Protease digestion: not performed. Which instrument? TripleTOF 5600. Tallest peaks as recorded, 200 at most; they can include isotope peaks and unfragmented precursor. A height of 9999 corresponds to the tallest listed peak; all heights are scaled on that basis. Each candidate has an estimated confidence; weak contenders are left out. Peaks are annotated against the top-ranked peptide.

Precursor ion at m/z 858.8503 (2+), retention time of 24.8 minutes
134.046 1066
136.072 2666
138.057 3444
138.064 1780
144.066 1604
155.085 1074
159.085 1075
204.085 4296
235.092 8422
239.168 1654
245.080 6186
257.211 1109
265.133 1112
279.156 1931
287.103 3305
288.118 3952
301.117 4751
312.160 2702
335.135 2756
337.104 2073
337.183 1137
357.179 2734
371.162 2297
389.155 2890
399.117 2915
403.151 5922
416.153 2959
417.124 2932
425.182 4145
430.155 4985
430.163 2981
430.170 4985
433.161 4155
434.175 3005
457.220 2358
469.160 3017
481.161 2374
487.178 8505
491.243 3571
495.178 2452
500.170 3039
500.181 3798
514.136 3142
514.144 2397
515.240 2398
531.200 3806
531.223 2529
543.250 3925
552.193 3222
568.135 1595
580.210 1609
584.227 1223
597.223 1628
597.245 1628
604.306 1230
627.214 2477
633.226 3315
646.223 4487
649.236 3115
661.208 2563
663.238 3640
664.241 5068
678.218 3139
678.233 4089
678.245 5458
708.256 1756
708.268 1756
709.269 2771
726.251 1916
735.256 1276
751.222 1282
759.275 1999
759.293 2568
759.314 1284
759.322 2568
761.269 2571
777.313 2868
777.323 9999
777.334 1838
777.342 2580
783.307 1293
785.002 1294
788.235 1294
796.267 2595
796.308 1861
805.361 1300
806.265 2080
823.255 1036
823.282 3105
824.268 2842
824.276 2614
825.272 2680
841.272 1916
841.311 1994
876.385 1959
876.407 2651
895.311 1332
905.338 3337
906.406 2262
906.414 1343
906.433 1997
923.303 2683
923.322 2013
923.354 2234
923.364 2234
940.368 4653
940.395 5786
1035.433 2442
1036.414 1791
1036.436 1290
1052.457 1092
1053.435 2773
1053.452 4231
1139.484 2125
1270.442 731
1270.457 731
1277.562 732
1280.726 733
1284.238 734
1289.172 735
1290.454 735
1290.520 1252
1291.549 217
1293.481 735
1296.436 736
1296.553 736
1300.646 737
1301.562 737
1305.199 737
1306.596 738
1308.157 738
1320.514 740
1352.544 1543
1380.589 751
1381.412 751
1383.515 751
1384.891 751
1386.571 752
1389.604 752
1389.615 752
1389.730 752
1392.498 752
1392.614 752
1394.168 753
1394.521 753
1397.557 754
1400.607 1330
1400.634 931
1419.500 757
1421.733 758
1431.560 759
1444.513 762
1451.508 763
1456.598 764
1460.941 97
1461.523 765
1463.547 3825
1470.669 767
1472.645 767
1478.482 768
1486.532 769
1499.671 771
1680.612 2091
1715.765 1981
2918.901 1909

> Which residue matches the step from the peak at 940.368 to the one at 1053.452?
The interval measures 113.084 and matches leucine or isoleucine (L/I), residue mass 113.084.

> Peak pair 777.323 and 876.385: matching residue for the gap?
The distance between the peaks is 99.062, which fits the residue mass of valine (V), 99.068.

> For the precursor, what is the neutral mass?
By the relation M = (m/z − 1.00728) × 2, M is 1715.686 Da.

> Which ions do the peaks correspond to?
mz,ion
134.046,y1 +D
235.092,y2 +T
664.241,y6
777.323,y7 +I
876.385,y8 +V
245.080,b2 +DE
417.124,b4 +GD
678.233,b6 +NF
940.368,b8 +YV
1053.452,b9 +I
403.151,y4-18
531.200,y5-18
646.223,y6-18
759.322,y7-18
399.117,b4-18
514.144,b5-17
661.208,b6-17
823.282,b7-18
824.268,b7-17
1035.433,b9-18
1036.414,b9-17
288.118,internal-GET
357.179,internal-IDQ
425.182,internal-NFY
430.155,internal-DQGE
825.272,b7-17 M+1
1036.436,b9-18 M+1

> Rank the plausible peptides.
- DEGDNFYVIDQGETD, probability 99%

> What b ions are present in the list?
b2, b4, b6, b8 and b9.